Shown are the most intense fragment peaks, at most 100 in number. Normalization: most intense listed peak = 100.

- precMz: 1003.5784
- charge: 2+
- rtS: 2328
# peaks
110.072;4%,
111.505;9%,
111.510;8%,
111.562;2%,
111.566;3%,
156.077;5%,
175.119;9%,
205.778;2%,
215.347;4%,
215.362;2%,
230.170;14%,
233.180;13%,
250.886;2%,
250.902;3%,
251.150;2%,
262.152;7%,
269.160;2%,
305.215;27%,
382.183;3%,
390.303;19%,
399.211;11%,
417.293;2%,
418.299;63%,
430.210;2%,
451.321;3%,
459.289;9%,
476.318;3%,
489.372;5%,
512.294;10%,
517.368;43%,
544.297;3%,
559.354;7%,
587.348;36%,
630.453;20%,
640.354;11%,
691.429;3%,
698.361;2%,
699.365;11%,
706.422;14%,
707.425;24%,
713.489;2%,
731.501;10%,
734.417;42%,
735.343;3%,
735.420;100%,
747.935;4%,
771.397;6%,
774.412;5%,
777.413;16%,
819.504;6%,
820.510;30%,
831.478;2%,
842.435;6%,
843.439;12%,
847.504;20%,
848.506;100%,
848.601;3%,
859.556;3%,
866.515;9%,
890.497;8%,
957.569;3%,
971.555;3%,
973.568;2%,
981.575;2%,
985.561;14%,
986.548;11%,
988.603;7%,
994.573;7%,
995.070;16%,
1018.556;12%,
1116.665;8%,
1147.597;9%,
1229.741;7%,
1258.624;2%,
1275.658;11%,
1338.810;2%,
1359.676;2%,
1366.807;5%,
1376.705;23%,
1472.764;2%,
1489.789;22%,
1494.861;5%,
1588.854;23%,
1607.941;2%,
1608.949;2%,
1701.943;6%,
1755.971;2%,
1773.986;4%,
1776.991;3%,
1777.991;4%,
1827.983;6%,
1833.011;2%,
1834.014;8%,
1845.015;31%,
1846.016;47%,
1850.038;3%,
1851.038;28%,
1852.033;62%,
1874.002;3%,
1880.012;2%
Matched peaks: H immonium 110.072 | y1 175.119 | y2 262.152 | intact tag 305.215 | y3-NH3 382.183 | a1 390.303 | y3 399.211 | b1 418.299 | a2 489.372 | y4 512.294 | b2 517.368 | b3 630.453 | y5 640.354 | b4-H2O 713.489 | b4 731.501 | b10 2+ 747.935 | y6 777.413 | b5 859.556 | y7 890.497 | b6 988.603 | parent-H2O 2+ 994.573 | parent-NH3 2+ 995.070 | y8 1018.556 | b7 1116.665 | y9 1147.597 | b8 1229.741 | y10-NH3 1258.624 | y10 1275.658 | a9 1338.810 | y11-NH3 1359.676 | b9 1366.807 | y11 1376.705 | y12-NH3 1472.764 | y12 1489.789 | b10 1494.861 | y13 1588.854 | b11 1607.941 | b11 isotope 1608.949
Ranking:
1. [+304.2071]-LVLTQEQLHQLHSR (99%)
Mods: a TMTpro tag on the N-terminus | Theoretical neutral mass: 2005.1393 Da | Precursor error: +1.4 ppm | Bond coverage: 13 of 13 | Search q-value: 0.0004 | Protein: Dynactin subunit 1 (DCTN1, Q14203) | Taxon: Homo sapiens | Precursor neutral mass: 2005.142 Da | Residues whose order the peaks leave open: none

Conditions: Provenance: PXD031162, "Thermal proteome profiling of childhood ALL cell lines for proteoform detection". This one is from Homo sapiens. The sample: material: cells; health: childhood B cell precursor acute lymphoblastic leukemia; extract: soluble protein after heat treatment; fraction: 55. Digested with trypsin. The mass spectrometer used was Q Exactive HF, with HCD as the fragmentation method.